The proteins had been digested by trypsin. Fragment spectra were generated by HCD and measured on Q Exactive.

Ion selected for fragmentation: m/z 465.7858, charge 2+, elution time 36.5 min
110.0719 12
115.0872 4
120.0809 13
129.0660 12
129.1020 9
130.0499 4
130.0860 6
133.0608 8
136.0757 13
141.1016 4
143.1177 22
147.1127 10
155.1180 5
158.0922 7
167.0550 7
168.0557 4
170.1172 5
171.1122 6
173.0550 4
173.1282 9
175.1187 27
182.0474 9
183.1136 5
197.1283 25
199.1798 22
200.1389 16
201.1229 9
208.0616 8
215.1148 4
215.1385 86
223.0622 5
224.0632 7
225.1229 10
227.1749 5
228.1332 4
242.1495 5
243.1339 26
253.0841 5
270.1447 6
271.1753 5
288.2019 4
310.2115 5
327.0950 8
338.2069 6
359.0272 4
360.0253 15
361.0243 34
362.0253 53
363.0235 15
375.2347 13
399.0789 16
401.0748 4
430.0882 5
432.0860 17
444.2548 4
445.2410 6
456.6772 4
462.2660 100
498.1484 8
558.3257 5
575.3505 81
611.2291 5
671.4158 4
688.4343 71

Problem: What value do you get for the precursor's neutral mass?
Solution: With 1.00728 as the proton mass, (m/z − 1.00728) × 2 = 929.557 Da.

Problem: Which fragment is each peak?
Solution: y4 (462.2660) | a2 (215.1385) | y5 (575.3505) | y6 (688.4343) | y1 (175.1187) | b2 (243.1339) | internal II-CO (199.1798) | y3 (375.2347) | b2-H2O (225.1229) | internal IS (201.1229) | internal IS-CO (173.1282) | y1-NH3 (158.0922) | y4-NH3 (445.2410) | b3-H2O (338.2069) | y5-NH3 (558.3257) | internal II (227.1749) | internal IS-H2O (183.1136) | y2-NH3 (271.1753) | y4-H2O (444.2548) | y2 (288.2019)

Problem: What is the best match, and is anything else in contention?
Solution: EIIISSLR, near certain, 99%